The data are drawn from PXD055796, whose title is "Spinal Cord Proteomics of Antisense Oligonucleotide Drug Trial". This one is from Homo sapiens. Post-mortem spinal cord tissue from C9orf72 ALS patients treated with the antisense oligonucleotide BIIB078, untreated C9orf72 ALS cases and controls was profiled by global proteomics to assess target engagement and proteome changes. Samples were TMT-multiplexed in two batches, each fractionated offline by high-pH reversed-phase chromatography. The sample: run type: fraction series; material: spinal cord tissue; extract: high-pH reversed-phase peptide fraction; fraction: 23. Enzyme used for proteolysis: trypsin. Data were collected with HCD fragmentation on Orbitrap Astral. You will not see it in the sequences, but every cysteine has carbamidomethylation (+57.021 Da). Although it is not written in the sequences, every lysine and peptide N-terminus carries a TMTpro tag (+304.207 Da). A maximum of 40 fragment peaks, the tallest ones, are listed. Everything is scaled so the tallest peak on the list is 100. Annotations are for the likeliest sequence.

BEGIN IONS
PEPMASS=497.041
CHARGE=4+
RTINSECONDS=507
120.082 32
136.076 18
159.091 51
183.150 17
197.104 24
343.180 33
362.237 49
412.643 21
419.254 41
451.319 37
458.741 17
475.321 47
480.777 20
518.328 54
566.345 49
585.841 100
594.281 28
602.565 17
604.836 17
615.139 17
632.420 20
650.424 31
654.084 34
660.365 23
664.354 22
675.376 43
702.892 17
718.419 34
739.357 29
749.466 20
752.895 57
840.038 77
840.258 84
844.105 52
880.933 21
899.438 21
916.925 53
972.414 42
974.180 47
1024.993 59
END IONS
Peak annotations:
451.32  y1
566.35  y2
480.78  y6²⁺
585.84  y8²⁺
362.24  b1
475.32  b2
718.42  b4
159.09  Imm-W
Candidate sequences:
1) GLWGPPIGSHLDK (prob. 99%)
Modifications: only the fixed ones; Elemental formula: C80[13C]14H147N19[15N]4O23; Monoisotopic mass: 1984.1391 Da; Bond coverage: 7 of 12; From protein: WD repeat and FYVE domain-containing protein 3 (WDFY3, Q8IZQ1); Species: Homo sapiens; Precursor neutral mass: 1984.135 Da; Order not shown by the fragments: W3-G4, P6-I7, G8-L11